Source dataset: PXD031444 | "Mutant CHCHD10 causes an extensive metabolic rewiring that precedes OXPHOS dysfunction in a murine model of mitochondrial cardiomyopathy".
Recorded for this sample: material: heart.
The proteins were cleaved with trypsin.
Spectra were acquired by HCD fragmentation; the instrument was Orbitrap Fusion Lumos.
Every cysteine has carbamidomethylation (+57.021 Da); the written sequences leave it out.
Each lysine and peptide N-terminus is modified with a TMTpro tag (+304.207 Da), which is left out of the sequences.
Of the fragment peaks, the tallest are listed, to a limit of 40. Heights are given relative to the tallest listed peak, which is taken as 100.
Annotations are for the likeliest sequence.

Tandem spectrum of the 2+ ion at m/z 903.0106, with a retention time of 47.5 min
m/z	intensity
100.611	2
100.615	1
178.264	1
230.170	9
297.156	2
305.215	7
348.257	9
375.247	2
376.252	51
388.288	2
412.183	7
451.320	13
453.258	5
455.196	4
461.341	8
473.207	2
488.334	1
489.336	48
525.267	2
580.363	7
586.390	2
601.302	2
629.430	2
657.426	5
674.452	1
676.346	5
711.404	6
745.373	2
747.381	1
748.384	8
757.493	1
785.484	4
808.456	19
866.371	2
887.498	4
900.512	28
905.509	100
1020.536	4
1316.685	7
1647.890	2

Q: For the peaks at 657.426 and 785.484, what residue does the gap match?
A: Delta = 128.058; match: glutamine (Q) (residue mass 128.059).

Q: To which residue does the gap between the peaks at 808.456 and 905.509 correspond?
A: Gap 97.053: proline (P), residue mass 97.053.

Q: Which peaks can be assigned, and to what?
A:
int. PAQ	297.156
intact tag	305.215
a1+	348.257
b1+	376.252
int. PAQD	412.183
y1+	451.320
y5++	453.258
int. PPME	455.196
a2+	461.341
b2+	489.336
y2+	580.363
b3+	586.390
a4+	629.430
b4+	657.426
y3+	711.404
a5+	757.493
b5+	785.484
y4+	808.456
y5-H2O+	887.498
b6+	900.512
y5+	905.509
y6+	1020.536
y9+	1316.685

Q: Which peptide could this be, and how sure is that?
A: ALPAQDPPMEK [99%]

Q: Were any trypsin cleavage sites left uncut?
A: No missed sites.

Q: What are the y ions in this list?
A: y1, y2, y3, y4, y5, y6 and y9.

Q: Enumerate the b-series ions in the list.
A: b1, b2, b3, b4, b5 and b6.